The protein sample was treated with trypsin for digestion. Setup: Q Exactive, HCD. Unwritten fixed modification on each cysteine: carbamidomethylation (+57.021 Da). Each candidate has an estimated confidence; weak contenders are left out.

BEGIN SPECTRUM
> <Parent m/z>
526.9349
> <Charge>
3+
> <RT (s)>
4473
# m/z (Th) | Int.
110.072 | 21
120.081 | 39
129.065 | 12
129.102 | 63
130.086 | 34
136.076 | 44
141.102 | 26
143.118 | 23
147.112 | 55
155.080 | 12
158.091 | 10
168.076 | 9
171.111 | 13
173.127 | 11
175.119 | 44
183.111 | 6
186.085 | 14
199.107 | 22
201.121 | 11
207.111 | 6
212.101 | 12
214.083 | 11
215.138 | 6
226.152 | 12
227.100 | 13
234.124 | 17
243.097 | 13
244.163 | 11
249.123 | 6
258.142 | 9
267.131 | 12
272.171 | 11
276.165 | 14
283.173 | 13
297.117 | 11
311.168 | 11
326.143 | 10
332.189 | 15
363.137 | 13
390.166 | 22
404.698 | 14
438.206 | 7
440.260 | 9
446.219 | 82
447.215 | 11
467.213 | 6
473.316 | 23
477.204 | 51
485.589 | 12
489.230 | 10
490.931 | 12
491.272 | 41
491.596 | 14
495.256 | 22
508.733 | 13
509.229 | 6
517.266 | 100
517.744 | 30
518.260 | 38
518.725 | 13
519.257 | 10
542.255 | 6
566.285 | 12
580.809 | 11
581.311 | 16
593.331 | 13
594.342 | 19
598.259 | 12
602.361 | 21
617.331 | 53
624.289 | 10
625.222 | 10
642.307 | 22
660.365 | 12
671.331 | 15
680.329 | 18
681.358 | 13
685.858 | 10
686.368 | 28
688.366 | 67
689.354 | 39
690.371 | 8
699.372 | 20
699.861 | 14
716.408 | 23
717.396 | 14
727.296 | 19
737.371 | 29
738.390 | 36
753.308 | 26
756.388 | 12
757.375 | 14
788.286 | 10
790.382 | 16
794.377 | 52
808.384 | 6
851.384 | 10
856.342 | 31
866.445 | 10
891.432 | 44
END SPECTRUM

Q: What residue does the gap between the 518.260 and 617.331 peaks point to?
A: The observed gap, 99.071, agrees with the residue mass of valine (V), 99.068.

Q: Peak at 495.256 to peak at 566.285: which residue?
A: The match is alanine (A): gap 71.029, residue mass 71.037.

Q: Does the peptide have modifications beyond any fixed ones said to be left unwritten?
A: No, none to report.

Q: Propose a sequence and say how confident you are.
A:
#1 KPEYVAPGGNAYGQK, probability 99%

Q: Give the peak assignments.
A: 129.102 y1-H2O | 130.086 y1-NH3 | 136.076 imm. Y | 147.112 y1 | 212.101 internal PGG | 226.152 b2 | 258.142 y2-NH3 | 326.143 internal PGGN | 332.189 y3 | 390.166 internal PEY | 446.219 y9 2+ | 489.230 internal PEYV | 495.256 y4 | 518.260 b4 | 566.285 y5 | 617.331 b5 | 671.331 b6-NH3 | 680.329 y6 | 688.366 b6 | 794.377 y8 | 891.432 y9

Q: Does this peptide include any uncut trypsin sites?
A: None.

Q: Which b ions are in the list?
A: b2, b4, b5 and b6.

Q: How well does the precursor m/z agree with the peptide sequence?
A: Compared with the calculated m/z (526.9352), the error amounts to -0.6 ppm.